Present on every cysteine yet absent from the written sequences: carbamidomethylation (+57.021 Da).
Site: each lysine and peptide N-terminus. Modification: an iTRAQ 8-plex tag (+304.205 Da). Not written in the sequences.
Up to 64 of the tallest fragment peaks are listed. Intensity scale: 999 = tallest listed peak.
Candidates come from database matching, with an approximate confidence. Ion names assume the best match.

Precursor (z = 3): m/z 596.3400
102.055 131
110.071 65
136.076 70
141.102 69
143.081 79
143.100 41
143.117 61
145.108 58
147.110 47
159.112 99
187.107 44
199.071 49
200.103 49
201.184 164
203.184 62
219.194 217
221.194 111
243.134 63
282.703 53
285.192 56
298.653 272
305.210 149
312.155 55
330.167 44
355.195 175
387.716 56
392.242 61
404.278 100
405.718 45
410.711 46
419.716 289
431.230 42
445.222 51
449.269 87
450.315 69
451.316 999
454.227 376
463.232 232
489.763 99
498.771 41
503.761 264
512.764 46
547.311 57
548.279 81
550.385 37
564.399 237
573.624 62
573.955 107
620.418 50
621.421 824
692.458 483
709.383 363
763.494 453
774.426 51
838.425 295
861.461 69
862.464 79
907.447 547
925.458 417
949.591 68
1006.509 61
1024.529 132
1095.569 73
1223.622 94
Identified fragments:
451.316: y1
564.399: y2
282.703: y2 2+
621.421: y3
692.458: y4
763.494: y5
949.591: y7
392.242: b1
449.269: b2
709.383: b4
838.425: b5
925.458: b6
1024.529: b7
1095.569: b8
1223.622: b10
774.426: b5-CH4SO
861.461: b6-CH4SO
907.447: b6-H2O
1006.509: b7-H2O
143.081: internal AA
159.112: internal SV-CO
187.107: internal SV
200.103: internal AAG
243.134: internal LE
312.155: internal LES-H2O
330.167: internal LES
102.055: imm(E)
305.210: intact tag
Candidates:
1. SGM(ox)LESVAAGIK: 99%
Calculated monoisotopic mass: 1786.0120 Da
Intensity explained: 62%
Bonds covered: 10 of 11
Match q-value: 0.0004
Species: Phaeodactylum tricornutum
Order not fixed by the main ion series: M3-L4

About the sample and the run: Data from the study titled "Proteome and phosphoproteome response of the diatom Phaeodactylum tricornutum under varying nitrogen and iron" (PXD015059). The sample was sourced from Phaeodactylum tricornutum. Experimental condition: material: cells. Digest: trypsin. Source instrument: LTQ Orbitrap Velos.